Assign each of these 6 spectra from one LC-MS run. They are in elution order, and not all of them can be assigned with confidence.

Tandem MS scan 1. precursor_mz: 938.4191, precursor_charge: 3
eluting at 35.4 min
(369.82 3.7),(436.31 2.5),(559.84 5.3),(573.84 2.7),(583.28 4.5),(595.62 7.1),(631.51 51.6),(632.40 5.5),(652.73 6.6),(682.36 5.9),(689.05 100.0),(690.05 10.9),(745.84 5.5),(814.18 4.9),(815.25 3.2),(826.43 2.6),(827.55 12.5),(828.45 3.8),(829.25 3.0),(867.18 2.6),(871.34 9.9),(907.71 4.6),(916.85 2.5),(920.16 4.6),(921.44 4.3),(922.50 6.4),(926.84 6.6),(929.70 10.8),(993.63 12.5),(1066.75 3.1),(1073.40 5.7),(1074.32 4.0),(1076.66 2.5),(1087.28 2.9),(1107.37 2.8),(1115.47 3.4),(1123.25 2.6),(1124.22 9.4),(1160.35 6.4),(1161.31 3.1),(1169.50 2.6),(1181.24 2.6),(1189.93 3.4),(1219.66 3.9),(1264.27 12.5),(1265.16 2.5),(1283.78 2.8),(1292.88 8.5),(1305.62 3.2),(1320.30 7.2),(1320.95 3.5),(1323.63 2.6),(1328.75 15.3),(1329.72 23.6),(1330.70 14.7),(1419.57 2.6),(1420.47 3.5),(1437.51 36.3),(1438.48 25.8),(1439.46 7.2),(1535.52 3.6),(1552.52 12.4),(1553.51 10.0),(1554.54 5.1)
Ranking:
1) [TMT6plex]-GPPSR[Methyl]GGYMDDGGYSMNFNMSSSR (80%)
2) another sequence or form (20%)
Precursor neutral mass: 2812.235 Da
Ion assignments: y4 (436.31) | y9 (1073.40) | y10 (1160.35) | y11 (1323.63) | y13 (1437.51) | y14 (1552.52) | y23 2+ (1264.27) | b5 2+ (369.82) | b9 2+ (573.84) | b10 2+ (631.51) | b11 2+ (689.05) | b13 2+ (745.84) | b14 2+ (827.55) | b15 2+ (871.34) | b17 2+ (993.63) | b19 2+ (1124.22) | y9 iso1 (1074.32) | y10 iso1 (1161.31) | y13 iso1 (1438.48) | y14 iso1 (1553.51)

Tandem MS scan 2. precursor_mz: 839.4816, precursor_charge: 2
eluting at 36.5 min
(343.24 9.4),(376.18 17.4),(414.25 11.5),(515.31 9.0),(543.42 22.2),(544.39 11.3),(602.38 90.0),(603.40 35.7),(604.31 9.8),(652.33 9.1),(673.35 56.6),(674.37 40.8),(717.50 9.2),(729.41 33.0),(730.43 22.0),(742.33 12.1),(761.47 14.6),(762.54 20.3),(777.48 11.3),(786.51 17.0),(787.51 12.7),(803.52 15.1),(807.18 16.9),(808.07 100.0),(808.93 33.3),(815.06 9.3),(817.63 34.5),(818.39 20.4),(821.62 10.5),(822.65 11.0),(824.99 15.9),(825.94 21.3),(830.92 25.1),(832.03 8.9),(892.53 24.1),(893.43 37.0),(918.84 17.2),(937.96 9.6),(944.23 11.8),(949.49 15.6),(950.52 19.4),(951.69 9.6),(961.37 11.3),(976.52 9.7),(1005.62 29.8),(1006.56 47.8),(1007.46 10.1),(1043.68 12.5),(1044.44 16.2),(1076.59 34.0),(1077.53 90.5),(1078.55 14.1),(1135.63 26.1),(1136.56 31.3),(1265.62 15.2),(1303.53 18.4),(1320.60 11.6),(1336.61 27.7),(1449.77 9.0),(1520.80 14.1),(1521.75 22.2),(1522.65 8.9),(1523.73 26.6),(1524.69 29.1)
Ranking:
1) [TMT6plex]-LAQ[Deamidated]GEYIAPEK[TMT6plex] (99%)
Mass error: +5.7 ppm
Explained intensity: 30%
Backbone bonds with an ion: 8 of 10
Precursor neutral mass: 1676.949 Da
Residues whose order the peaks leave open: G4-E5, P9-E10
Ion assignments: y1 (376.18) | y3 (602.38) | y4 (673.35) | y5 (786.51) | y6 (949.49) | y8 (1135.63) | b1 (343.24) | b2 (414.25) | b3 (543.42) | b5 (729.41) | b6 (892.53) | b7 (1005.62) | b8 (1076.59) | a3 (515.31) | y3 iso1 (603.40)

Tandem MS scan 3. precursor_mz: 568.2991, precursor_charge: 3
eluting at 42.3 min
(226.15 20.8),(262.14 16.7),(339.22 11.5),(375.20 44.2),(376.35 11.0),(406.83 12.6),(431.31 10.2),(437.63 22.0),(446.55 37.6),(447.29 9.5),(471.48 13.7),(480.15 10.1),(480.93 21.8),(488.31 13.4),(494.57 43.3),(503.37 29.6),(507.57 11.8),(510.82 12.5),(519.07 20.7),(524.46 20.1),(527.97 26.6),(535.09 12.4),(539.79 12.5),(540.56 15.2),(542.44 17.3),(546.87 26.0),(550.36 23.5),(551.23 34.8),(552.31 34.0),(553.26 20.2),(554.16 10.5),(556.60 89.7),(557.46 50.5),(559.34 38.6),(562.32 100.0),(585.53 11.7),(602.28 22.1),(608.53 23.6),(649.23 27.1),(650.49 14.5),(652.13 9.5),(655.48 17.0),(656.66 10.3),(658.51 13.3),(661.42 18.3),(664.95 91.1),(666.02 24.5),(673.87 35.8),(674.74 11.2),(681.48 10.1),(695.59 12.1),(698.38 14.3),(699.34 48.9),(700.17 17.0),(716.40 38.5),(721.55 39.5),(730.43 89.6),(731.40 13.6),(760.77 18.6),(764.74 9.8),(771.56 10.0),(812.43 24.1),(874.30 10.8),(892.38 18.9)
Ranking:
1) [TMT6plex]-SGGMSNE[Dehydrated]LNNIISR (65%)
2) [TMT6plex]-SGGMS[Dehydrated]NELNNIISR (10%)
3) [TMT6plex]-S[Dehydrated]GGMSNELNNIISR (5%)
4) another sequence or form (20%)
These differ only in where the modification sits.
Precursor neutral mass: 1701.875 Da
Ion assignments for the first candidate: y2 (262.14) | y3 (375.20) | y4 (488.31) | y5 (602.28) | y6 (716.40) | y9 2+ (527.97) | b3 (431.31) | b5 (649.23) | b7 (874.30) | b7 2+ (437.63) | b8 2+ (494.57) | b9 2+ (551.23) | b10 2+ (608.53) | b11 2+ (664.95) | b12 2+ (721.55) | y6-H2O (698.38) | y3 iso1 (376.35)

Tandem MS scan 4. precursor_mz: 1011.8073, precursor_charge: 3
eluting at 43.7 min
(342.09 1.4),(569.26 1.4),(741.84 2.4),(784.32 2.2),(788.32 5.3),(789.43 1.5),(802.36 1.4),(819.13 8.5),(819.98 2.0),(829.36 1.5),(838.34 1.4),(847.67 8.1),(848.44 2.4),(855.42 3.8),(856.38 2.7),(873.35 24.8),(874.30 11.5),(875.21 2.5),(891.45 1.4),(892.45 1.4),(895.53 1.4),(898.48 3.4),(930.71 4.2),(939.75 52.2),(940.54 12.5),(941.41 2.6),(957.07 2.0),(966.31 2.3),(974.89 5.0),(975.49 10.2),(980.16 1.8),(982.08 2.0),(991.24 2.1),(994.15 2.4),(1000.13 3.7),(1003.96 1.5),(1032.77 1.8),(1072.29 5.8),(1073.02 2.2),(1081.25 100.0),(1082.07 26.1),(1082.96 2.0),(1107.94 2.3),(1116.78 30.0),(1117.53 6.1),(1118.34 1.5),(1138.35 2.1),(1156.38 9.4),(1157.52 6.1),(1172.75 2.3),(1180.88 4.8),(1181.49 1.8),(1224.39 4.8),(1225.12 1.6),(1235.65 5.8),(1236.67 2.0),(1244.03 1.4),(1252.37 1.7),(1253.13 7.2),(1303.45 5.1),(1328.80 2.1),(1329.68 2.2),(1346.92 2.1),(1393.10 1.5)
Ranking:
1) C[Nethylmaleimide]LSTGSQAPDAPSGPGPTSNQLTHVDSAGR (90%)
Mass error: +3.5 ppm
Explained intensity: 61%
Backbone bonds with an ion: 7 of 29
Precursor neutral mass: 3032.400 Da
Residues whose order the peaks leave open: C1-Q7, P9-D10, P12-S13, P15-G16, P17-R30
Ion assignments: y14 2+ (741.84) | y16 2+ (819.13) | y17 2+ (847.67) | y19 2+ (939.75) | y20 2+ (974.89) | y22 2+ (1081.25) | y23 2+ (1116.78) | b8 (873.35) | b11 (1156.38) | b7-H2O (784.32) | b8-H2O (855.42) | b8-H2O iso1 (856.38) | b8 iso1 (874.30) | b11 iso1 (1157.52)

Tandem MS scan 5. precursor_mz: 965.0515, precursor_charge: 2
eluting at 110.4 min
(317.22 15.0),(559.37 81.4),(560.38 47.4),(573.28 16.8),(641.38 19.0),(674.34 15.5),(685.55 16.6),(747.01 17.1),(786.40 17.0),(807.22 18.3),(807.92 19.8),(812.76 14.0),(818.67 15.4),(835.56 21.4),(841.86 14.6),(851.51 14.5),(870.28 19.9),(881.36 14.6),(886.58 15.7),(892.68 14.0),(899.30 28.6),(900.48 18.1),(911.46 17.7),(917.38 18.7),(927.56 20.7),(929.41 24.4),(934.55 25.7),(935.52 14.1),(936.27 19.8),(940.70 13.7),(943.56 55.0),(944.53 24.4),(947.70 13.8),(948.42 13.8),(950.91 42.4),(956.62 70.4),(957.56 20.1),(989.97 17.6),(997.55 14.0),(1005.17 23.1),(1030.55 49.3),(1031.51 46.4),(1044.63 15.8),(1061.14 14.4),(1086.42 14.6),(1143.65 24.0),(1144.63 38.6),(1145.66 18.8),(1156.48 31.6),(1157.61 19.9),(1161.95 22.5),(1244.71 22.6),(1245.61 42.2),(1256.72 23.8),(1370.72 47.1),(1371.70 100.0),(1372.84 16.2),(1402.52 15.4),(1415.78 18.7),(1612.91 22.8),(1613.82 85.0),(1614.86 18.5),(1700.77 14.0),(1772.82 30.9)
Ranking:
1) [TMT6plex]-SPTGLTLGSLVDE[Methyl]IQR (90%)
Mass error: +5.3 ppm
Explained intensity: 21%
Backbone bonds with an ion: 7 of 15
Precursor neutral mass: 1928.088 Da
Residues whose order the peaks leave open: P2-L5, G8-S9, L10-V11, E13-R16
Ion assignments: y4 (559.37) | y5 (674.34) | y7 (886.58) | y9 (1030.55) | y10 (1143.65) | y11 (1244.71) | y15 (1612.91) | y15 2+ (807.22) | b1 (317.22) | b5 (685.55) | b6 (786.40) | b12 (1370.72)

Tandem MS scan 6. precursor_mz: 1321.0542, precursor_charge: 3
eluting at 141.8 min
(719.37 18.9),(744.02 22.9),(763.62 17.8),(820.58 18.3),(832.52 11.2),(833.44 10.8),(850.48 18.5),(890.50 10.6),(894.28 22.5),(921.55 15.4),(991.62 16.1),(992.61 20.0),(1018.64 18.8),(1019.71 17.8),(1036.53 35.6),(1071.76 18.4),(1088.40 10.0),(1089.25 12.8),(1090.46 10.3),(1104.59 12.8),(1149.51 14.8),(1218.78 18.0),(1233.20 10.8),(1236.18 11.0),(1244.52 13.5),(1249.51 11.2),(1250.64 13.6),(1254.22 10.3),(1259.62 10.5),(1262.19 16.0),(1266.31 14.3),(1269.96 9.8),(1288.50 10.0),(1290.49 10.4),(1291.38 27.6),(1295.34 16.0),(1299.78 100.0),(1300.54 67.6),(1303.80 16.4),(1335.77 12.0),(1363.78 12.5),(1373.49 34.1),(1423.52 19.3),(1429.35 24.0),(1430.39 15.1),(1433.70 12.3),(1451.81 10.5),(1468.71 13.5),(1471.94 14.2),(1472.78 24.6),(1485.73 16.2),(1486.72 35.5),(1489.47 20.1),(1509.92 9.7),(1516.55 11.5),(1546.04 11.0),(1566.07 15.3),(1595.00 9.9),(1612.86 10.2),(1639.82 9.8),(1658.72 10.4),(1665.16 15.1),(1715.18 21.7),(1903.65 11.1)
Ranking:
1) [TMT6plex]-GYVGLIWPHSGEIFPTSSSLQQELITNELASK[TMT6plex] via the M+1 peak (75%)
2) [TMT6plex]-GYVGLIWPHSGEIFPTSSSLQ[Deamidated]QELITNELASK[TMT6plex] (10%)
3) another sequence or form (15%)
Deamidation and a 13C precursor both add about 1 Da.
Precursor neutral mass: 3960.141 Da (M+1 peak)
Ion assignments for the first candidate: y6 (890.50) | y7 (991.62) | y8 (1104.59) | y18 2+ (1088.40) | y24 2+ (1423.52) | y25 2+ (1471.94) | b5 (719.37) | b6 (832.52) | b7 (1018.64) | b12 2+ (763.62) | b16 2+ (992.61) | b17 2+ (1036.53) | b25 2+ (1485.73)

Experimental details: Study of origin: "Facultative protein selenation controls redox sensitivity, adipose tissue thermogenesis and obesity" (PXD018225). The sample was obtained from Mus musculus. Digestion was done with trypsin. These are CID spectra acquired on LTQ Orbitrap Velos. Fragments were measured at unit resolution, so match them within 0.5 m/z.